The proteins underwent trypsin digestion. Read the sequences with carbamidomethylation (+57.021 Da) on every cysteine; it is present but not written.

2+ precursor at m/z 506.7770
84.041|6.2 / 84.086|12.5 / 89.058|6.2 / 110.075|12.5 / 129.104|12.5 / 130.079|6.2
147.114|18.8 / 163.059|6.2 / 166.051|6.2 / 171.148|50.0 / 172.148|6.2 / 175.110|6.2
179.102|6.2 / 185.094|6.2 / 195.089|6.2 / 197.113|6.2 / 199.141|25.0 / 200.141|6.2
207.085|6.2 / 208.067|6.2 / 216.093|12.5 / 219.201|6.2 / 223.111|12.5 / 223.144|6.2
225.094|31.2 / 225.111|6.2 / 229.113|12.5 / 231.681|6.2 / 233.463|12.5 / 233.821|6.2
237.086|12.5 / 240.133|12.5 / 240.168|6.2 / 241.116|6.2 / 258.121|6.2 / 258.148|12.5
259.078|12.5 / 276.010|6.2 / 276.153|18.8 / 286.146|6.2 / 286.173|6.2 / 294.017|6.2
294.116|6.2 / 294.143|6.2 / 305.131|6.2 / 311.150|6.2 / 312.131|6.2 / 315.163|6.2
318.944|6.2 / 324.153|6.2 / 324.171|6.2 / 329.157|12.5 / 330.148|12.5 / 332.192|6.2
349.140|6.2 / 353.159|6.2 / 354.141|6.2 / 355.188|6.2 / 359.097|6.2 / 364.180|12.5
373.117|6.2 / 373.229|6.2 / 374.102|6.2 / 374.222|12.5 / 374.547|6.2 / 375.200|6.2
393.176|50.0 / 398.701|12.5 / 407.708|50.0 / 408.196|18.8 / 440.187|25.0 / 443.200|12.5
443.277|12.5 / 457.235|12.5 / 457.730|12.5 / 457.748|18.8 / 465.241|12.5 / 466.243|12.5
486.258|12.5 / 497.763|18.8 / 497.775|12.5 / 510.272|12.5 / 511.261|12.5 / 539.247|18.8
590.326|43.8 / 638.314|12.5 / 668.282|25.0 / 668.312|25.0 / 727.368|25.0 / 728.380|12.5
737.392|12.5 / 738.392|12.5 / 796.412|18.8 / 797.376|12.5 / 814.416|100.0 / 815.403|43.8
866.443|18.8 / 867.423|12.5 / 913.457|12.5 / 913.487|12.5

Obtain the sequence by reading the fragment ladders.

The 2+ precursor at m/z 506.7770 corresponds to a neutral mass of 1011.539 Da.

y-ion ladder, read starting at the C-terminus, from H2O plus a proton (19.018):
y1 147.114: +128.096 = K
y2 276.153: +129.039 = E
y? 590.326: +314.173 = a gap, perhaps K + W
y? 727.368: +137.042 = H
y? 814.416: +87.048 = S
y? 913.487: +99.071 = V
Spacing between the final y ion and MH+: 99.06 = V

Starting from a proton (1.007), the b series reads from the N-terminus:
b2 199.141: +198.134 = maybe V + V
b3 286.173: +87.032 = S
b5 510.272: +224.099 = a gap, perhaps H + S
b6 638.314: +128.042 = Q
b7 737.392: +99.078 = V
b8 866.443: +129.051 = E
Delta mass, final b ion to full peptide (MH+ minus water): 128.09 = K

The complement of y 590.326 lies 87.04 from b 510.272: S

It matches VVSHSQVEK, which is 1011.535 Da by calculation.

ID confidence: 99%
Peaks accounted for:
814.42 y7
171.15 a2
407.71 y7^2+
590.33 y5
199.14 b2
440.19 int SHSQ
727.37 y6
147.11 y1
276.15 y2
796.41 y7-18
866.44 b8
129.10 y1-18
258.15 y2-18
364.18 y6^2+
398.70 y7-18^2+
457.24 y8^2+
457.73 y8^2+ 13C
486.26 y4-17
497.78 p-18^2+
510.27 b5
638.31 b6
728.38 y6 13C
737.39 b7
797.38 y7-17
913.49 y8
172.15 a2 13C
200.14 b2 13C
286.17 b3
294.12 int SHS-18
311.15 b6-17^2+
312.13 int SHS
315.16 int SQV
324.17 int VSH
353.16 int HSQ
355.19 y6-18^2+